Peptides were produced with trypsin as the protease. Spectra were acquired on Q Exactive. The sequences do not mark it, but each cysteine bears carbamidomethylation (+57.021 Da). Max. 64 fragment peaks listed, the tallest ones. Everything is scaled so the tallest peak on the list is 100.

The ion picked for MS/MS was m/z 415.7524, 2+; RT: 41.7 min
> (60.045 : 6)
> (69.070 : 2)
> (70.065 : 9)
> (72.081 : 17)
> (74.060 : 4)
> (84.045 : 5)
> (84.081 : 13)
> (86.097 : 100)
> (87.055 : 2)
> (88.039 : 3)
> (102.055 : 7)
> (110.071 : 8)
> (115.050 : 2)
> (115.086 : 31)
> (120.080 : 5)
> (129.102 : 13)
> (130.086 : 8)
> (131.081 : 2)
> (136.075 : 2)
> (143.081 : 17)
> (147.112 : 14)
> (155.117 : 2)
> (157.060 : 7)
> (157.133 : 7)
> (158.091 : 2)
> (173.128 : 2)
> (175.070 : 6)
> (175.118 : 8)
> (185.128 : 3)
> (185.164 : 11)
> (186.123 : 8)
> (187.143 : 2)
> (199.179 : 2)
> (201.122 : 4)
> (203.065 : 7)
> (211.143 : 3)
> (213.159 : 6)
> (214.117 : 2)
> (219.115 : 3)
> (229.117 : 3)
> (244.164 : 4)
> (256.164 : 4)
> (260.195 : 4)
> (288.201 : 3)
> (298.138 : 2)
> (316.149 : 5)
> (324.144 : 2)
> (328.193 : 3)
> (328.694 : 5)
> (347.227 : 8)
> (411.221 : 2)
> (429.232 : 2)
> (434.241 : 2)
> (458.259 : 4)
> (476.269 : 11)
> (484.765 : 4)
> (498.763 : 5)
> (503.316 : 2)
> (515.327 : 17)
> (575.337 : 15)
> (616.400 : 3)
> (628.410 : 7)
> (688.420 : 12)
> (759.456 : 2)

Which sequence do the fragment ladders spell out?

Taking the precursor at m/z 415.7524 with its charge of 2+, we get a neutral mass of 829.490 Da.

y series (read from the C-terminus; start 19.018, water plus a proton):
y1 147.112: +128.094 = K
y2 260.195: +113.083 = L/I
y3 347.227: +87.032 = S
y4 476.269: +129.042 = E
y5 575.337: +99.068 = V
y6 688.420: +113.083 = L/I
y7 759.456: +71.036 = A
From: last y ion; to: whole peptide (MH+); difference: 71.04 = A

Beginning at a proton (1.007), read the b ions from the N-terminus:
b2 143.081: +142.074 = possibly A + A
b3 256.164: +113.083 = L/I

Matched to AALVESLK, 829.491 Da calc. The mass differences alone cannot distinguish L from I.

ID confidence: very high, 99%
Explained peaks:
60.045,imm(S)
72.081,imm(V)
84.045,imm(E-H2O)
84.081,imm(K-NH3)
86.097,imm(L/I)
102.055,imm(E)
115.086,a2+
129.102,y1-H2O+
130.086,y1-NH3+
143.081,b2+
147.112,y1+
157.133,int(AL-CO)
173.128,int(SL-CO)
185.128,int(AL)
185.164,int(LV-CO)
201.122,int(SL)
213.159,int(LV)
229.117,int(VE)
256.164,b3+
260.195,y2+
298.138,int(VES-H2O)
316.149,int(VES)
347.227,y3+
429.232,int(LVES)
458.259,y4-H2O+
476.269,y4+
575.337,y5+
688.420,y6+
759.456,y7+